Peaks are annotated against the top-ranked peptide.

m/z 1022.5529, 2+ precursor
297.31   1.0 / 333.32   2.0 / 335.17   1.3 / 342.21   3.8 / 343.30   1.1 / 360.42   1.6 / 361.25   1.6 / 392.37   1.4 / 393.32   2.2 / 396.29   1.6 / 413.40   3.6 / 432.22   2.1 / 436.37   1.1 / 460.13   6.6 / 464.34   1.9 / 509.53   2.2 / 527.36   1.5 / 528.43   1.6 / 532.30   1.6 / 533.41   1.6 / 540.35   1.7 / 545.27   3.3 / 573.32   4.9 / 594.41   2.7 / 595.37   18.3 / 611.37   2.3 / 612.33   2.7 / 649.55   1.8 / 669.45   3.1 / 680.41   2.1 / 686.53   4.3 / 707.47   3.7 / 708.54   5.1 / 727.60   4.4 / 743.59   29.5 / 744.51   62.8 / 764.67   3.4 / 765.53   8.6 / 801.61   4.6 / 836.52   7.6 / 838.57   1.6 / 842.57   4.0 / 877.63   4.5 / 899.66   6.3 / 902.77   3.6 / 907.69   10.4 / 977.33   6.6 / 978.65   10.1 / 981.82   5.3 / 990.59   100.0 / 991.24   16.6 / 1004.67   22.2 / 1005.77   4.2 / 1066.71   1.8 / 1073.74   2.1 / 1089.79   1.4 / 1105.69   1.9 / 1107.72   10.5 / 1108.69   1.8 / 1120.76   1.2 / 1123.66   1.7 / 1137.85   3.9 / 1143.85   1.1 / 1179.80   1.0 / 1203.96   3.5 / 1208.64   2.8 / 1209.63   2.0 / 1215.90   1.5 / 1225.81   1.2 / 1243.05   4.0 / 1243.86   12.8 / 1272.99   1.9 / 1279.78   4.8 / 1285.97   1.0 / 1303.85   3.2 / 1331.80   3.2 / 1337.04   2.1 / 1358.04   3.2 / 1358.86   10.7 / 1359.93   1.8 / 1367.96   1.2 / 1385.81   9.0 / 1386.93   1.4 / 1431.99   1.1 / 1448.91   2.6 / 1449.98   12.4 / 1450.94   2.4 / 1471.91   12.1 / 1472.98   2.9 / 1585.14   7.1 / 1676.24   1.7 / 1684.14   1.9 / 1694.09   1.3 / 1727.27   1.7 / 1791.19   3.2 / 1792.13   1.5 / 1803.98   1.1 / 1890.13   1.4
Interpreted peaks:
y5: 595.37
y6: 708.54
y7: 765.53
y8: 836.52
y9: 907.69
y10: 978.65
y11: 1107.72
y12: 1243.86
y13: 1358.86
y14: 1471.91
y15: 1585.14
y16 2+: 842.57
y17 2+: 899.66
b5: 573.32
b6: 686.53
b7: 801.61
b10: 1137.85
b11: 1208.64
b12: 1279.78
b13: 1337.04
b14: 1449.98
b17: 1791.19
b6-NH3: 669.45
a4: 432.22
y11 iso1: 1108.69
b11 iso1: 1209.63
y13 iso1: 1359.93
b14 iso1: 1450.94
y14 iso1: 1472.98
b17 iso1: 1792.13
Assignment: M(ox)VNVILDK(+8)EAAAGLPEDVK(+8)
Certainty: almost certain
Elemental formula: C76[13C]12H150N18[15N]4O30S
Calculated mass: 2043.0893 Da
Intensity explained: 32%
Cleavages seen: 14 of 18
Protein: Uncharacterized protein (NWMN_1746, A0A0H3KHB9)
Residues: 173-191
Stretches of unproven order: M1-V2, P15-D17, V18-K19

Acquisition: Sample organism: Staphylococcus aureus subsp. aureus str. Newman. Sample details: strain: Newman; material: cells; medium: chemically defined medium without methionine; treatment: methionine addition after methionine deprivation; dose: 10 mM methionine. Digested with trypsin. Low-resolution MS/MS; allow 0.5 m/z on fragment masses.